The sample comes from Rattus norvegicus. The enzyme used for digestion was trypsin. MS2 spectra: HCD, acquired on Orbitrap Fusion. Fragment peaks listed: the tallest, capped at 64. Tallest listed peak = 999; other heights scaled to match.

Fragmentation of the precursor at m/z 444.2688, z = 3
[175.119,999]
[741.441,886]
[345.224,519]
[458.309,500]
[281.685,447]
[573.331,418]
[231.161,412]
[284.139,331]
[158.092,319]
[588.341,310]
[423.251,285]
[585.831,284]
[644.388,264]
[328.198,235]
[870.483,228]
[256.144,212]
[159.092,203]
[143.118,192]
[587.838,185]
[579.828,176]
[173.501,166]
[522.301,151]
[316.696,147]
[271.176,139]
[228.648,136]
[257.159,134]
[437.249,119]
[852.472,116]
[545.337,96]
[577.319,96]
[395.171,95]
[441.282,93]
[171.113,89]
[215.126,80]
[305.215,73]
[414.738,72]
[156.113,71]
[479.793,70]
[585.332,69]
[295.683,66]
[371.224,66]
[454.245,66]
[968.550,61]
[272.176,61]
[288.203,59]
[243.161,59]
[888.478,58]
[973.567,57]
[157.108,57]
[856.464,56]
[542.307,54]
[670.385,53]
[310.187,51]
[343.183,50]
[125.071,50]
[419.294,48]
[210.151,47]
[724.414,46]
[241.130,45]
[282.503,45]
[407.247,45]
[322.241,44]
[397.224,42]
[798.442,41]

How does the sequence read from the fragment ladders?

Precursor neutral mass is 1329.785 Da (m/z 444.2688, charge state 3+).

y series | from C-terminus | start H2O + H+ (19.018):
y1 175.119: +156.101 = R
y2 288.203: +113.084 = L/I
y3 345.224: +57.021 = G
y4 458.309: +113.085 = L/I
y5 644.388: +186.079 = W
y6 741.441: +97.053 = P
y7 870.483: +129.042 = E
From the last y ion up to MH+: 460.31 = R with the terminal +304.21

The match is the peptide (tmtpro)-REPWIGLR. Its calculated mass is 1329.784 Da. The ladders do not distinguish L from I.

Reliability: 99%
Fragment annotation: 143.118 = internal-IG-CO, 157.108 = y1-H2O, 158.092 = y1-NH3, 159.092 = imm W, 171.113 = internal-IG, 175.119 = y1, 231.161 = b1^2+, 256.144 = internal-PW-CO, 271.176 = y2-NH3, 284.139 = internal-PW, 288.203 = y2, 295.683 = b2^2+, 305.215 = whole tag, 328.198 = y3-NH3, 345.224 = y3, 371.224 = y6^2+, 397.224 = internal-PWI, 437.249 = b4^2+, 441.282 = y4-NH3, 454.245 = internal-PWIG, 458.309 = y4, 522.301 = b6^2+, 573.331 = b2-NH3, 644.388 = y5, 670.385 = b3-NH3, 724.414 = y6-NH3, 741.441 = y6, 852.472 = y7-H2O, 856.464 = b4-NH3, 870.483 = y7